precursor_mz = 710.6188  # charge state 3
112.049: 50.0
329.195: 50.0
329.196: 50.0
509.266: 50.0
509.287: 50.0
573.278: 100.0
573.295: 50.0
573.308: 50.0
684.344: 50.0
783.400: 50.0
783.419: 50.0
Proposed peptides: {"GGGSRPATVDS[Phospho]DDDM[Oxidation]PM[Oxidation]PGR": "low, 60%"}
Measured neutral mass: 2128.835 Da
Labelled peaks: 329.195 [y3+], 573.278 [y5+], 684.344 [b8+], 783.419 [b9+]

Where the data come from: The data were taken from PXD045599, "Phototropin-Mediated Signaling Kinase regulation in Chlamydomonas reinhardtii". In terms of species, the sample is from Chlamydomonas reinhardtii. Cleavage enzyme: trypsin. Instrument of acquisition: TripleTOF 5600.